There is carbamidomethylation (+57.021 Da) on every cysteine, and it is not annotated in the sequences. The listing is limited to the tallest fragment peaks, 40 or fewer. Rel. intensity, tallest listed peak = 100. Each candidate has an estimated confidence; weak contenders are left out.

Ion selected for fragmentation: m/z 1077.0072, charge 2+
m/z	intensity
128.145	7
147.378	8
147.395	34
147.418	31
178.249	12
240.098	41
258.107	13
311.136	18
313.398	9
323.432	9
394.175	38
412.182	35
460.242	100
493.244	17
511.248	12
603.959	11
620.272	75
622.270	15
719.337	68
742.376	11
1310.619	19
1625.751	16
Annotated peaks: 460.242: y4 | 620.272: y5 +C | 719.337: y6 +V | 258.107: b2 +EQ | 240.098: b2-H2O | 311.136: b3-H2O | 412.182: b4-H2O | 511.248: b5-H2O
Likeliest peptide: EQATVDSLEQGYIVCPSEK
Assignment confidence: 0.60
Measured neutral mass: 2152.000 Da

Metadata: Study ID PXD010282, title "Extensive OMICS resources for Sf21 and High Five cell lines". Species in the dataset: Spodoptera frugiperda and Trichoplusia ni. Sample details: strain: High Five; material: cells; extract: tryptic peptides, high pH reversed-phase prefractionated; method: MaxQuant Andromeda peak list, HCD FTMS. Digestion: trypsin. These are deconvoluted peaks, so an ion of higher charge, the precursor included, can appear at its 1+ m/z.